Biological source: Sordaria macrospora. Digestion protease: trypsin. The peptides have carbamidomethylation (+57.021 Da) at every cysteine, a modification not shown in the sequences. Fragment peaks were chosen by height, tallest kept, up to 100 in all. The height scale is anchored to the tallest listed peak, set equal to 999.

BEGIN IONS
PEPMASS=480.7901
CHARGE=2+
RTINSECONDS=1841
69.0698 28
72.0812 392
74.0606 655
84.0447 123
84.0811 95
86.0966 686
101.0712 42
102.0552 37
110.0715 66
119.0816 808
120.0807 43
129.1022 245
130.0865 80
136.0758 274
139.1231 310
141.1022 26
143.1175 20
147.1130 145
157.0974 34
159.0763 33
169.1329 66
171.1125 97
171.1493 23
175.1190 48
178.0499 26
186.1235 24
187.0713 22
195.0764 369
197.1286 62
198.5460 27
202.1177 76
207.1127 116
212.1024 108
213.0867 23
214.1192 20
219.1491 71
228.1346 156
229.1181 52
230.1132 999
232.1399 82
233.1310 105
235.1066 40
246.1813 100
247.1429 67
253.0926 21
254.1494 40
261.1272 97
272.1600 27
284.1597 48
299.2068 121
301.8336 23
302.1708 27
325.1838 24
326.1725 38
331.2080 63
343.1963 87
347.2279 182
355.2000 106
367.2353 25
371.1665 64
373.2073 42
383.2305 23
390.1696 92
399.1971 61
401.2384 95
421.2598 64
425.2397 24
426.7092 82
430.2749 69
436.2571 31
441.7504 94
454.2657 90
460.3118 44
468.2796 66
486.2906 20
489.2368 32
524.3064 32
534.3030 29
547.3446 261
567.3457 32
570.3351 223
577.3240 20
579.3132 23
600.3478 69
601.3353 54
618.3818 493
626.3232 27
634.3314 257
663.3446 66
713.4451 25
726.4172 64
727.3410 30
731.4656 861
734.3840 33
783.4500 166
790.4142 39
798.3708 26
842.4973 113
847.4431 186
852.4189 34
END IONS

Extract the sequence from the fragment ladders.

Precursor (2+) at m/z 480.7901: neutral mass 959.566 Da.

y fragments, read from the C-terminus, starting with one water and one proton (19.018):
y1 147.1130: +128.0952 = K
y2 246.1813: +99.0683 = V
y3 347.2279: +101.0466 = T
y4 460.3118: +113.0839 = L/I
y5 547.3446: +87.0328 = S
y6 618.3818: +71.0372 = A
y7 731.4656: +113.0838 = L/I
Intact peptide (MH+) less the final y ion: 229.11 = a gap consistent with Q + T

b ions read from the N-terminal end; the starting point is a proton (1.007):
b2 230.1132: +229.1059 = a gap consistent with Q + T
b3 343.1963: +113.0831 = L/I

Putting the steps together: [229.1059]LASLTVK. This is not a full sequence. L stands for leucine or isoleucine, which have the same mass.

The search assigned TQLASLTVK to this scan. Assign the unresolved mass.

229.1059: TQ, 229.106 by calculation
The peptide's calculated mass is 959.565 Da.

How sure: 99%
Matched peaks: [(72.0812, "V immonium"), (74.0606, "a1"), (84.0447, "Q-NH3 immonium"), (84.0811, "K-NH3 immonium"), (86.0966, "L/I immonium"), (101.0712, "Q immonium"), (129.1022, "y1-H2O"), (130.0865, "y1-NH3"), (147.1130, "y1"), (159.0763, "AS internal"), (202.1177, "a2"), (212.1024, "b2-H2O"), (213.0867, "b2-NH3"), (230.1132, "b2"), (246.1813, "y2"), (254.1494, "LAS-H2O internal"), (272.1600, "LAS internal"), (284.1597, "SLT-H2O internal"), (302.1708, "SLT internal"), (325.1838, "b3-H2O"), (326.1725, "b3-NH3"), (343.1963, "b3"), (347.2279, "y3"), (373.2073, "ASLT internal"), (401.2384, "SLTV internal"), (421.2598, "y8-H2O(2+)"), (460.3118, "y4"), (547.3446, "y5"), (618.3818, "y6"), (731.4656, "y7"), (842.4973, "y8-NH3")]
Looks chimeric with: M(+15.99)LEVVPENIHDK/3 at m/z 480.58, with b2 261.1272, b3 390.1696, y3 399.1971, b4 489.2368, y5 626.3232, y7 852.4189